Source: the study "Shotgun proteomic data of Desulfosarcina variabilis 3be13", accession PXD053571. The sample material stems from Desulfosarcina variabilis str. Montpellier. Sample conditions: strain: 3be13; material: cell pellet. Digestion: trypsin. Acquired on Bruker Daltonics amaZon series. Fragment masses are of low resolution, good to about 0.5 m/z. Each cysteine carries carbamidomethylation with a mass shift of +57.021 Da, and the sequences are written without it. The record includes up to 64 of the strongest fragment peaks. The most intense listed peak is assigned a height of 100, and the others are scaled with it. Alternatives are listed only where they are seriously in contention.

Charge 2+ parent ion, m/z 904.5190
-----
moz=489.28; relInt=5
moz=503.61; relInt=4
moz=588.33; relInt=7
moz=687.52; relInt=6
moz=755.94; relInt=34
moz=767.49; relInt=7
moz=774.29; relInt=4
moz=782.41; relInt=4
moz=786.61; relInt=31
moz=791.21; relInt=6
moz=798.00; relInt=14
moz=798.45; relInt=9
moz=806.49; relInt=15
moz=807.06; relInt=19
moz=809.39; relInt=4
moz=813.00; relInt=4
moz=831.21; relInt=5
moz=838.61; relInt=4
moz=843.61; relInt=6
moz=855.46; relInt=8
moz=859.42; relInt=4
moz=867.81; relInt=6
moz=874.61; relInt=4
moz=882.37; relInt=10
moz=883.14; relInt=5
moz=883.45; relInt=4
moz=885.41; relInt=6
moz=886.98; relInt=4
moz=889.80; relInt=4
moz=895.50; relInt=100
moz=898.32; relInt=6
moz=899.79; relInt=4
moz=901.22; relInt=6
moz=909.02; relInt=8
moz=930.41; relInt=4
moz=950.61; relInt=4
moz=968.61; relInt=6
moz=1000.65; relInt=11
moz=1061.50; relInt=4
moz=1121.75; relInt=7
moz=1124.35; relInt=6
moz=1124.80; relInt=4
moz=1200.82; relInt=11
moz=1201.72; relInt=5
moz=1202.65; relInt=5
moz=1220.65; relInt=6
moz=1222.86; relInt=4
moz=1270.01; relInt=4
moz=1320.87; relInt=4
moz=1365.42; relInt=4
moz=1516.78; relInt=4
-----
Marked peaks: 489.28: y4; 588.33: y5 +V; 687.52: y6 +V; 786.61: y7 +V; 1000.65: y9 +VD; 1200.82: y11 +SI; 755.94: y14^2 +PNV; 806.49: y15^2 +T; 855.46: y16^2 +P; 1121.75: b11; 1220.65: b12 +V; 895.50: precursor-H2O^2; 1201.72: y11 iso1
Putative peptide: VPTPNVSIVDVVVNVEK, probability 0.99
Modified residues: none
Formula: C81H138N20O26
Precursor mass error: +7.9 ppm
Explained intensity: 54%
Bond coverage: 9 of 16
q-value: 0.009
Source protein: Glyceraldehyde-3-phosphate dehydrogenase (gap, A0A5K7Z5Z4)
Measured neutral mass: 1807.023 Da